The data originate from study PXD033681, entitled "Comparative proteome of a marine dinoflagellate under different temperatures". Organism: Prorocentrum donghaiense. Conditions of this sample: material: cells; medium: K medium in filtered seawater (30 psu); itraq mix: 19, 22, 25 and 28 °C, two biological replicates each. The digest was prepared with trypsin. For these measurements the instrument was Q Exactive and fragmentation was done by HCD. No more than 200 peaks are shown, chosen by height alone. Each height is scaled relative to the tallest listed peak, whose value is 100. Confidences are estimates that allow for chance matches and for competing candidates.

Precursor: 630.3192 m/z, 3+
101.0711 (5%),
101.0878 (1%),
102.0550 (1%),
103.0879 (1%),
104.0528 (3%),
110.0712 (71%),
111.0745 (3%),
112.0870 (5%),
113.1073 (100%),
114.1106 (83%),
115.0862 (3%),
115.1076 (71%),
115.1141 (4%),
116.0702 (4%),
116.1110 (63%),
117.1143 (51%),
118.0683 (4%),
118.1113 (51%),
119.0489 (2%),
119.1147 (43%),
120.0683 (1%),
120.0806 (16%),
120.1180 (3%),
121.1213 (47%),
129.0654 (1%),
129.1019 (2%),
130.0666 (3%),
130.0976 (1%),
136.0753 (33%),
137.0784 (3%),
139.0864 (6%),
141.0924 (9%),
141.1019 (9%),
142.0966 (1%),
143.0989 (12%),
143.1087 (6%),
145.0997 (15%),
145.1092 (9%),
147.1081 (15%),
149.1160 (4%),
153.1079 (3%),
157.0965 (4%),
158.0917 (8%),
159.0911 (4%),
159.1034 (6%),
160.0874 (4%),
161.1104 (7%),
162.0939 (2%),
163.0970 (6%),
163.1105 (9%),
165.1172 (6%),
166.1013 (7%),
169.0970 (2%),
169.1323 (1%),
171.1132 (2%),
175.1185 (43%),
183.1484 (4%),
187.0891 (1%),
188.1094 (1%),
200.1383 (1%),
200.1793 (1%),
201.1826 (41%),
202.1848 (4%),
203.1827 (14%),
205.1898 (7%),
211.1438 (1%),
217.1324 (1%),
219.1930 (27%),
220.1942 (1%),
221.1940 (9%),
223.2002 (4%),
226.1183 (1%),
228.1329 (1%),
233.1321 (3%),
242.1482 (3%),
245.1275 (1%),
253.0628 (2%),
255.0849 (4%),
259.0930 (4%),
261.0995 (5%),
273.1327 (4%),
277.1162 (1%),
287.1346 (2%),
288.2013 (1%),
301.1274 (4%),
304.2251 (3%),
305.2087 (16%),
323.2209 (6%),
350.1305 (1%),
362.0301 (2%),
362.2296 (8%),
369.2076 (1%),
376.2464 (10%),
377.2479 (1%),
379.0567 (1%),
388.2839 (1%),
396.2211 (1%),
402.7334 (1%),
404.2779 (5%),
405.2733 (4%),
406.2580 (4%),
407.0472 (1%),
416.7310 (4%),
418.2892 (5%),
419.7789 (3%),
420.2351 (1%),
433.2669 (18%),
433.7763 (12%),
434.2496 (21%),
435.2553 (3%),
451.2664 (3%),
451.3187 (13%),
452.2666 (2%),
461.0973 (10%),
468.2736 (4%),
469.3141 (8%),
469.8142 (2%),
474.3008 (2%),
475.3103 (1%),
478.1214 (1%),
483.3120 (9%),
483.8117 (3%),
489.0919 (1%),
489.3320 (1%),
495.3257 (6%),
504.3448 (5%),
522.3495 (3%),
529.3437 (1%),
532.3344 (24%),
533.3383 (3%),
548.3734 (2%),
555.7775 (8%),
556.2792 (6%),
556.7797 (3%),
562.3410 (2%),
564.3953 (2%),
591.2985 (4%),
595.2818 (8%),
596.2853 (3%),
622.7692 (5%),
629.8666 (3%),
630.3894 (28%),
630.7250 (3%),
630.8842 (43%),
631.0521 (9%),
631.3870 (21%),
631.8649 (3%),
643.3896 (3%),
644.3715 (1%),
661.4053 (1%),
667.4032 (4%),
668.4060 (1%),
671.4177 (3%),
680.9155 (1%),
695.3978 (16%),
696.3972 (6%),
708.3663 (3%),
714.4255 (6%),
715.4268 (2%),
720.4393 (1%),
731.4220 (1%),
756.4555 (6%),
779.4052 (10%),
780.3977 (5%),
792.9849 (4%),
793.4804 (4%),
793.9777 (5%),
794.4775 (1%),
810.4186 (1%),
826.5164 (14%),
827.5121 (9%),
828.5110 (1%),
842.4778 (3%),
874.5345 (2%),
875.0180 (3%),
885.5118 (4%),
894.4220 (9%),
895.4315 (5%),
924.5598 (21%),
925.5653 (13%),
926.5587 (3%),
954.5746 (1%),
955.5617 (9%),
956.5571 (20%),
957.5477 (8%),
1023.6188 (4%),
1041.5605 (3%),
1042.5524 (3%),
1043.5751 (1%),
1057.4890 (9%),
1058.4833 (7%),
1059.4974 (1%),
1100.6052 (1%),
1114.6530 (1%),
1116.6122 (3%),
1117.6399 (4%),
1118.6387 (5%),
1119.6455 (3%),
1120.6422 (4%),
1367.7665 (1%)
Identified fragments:
  102.0550 immonium E
  110.0712 immonium H
  111.0745 immonium H isotope
  112.0870 immonium R-NH3
  113.1073 reporter
  114.1106 reporter
  115.1076 reporter
  115.1141 reporter
  116.1110 reporter
  117.1143 reporter
  118.1113 reporter
  119.1147 reporter
  120.1180 reporter
  121.1213 reporter
  136.0753 immonium Y
  137.0784 immonium Y isotope
  158.0917 y_1-NH3+
  175.1185 y_1+
  226.1183 y_3++
  242.1482 int. AIG
  287.1346 y_2-NH3+
  305.2087 cleaved tag
  350.1305 int. YDA
  362.2296 b_1+
  405.2733 a_2+
  416.7310 b_5++
  433.2669 b_2+
  504.3448 a_3+
  532.3344 b_3+
  533.3383 b_3+ isotope
  555.7775 b_7++
  556.2792 b_7++ isotope
  556.7797 b_7++ 2nd isotope
  591.2985 b_8++
  595.2818 y_5+
  596.2853 y_5+ isotope
  667.4032 a_4+
  668.4060 a_4+ isotope
  695.3978 b_4+
  696.3972 b_4+ isotope
  708.3663 y_6+
  779.4052 y_7+
  894.4220 y_8+
  895.4315 y_8+ isotope
  1057.4890 y_9+
  1058.4833 y_9+ isotope
Putative IDs:
1. [iTRAQ8plex]-GAVYHYDAIGSFER | secure, 99%
PTMs: an iTRAQ 8-plex tag on the N-terminus; Monoisotopic mass: 1887.9422 Da; Matched intensity: 52%; Bond coverage: 11 of 13; Observed mass: 1887.936 Da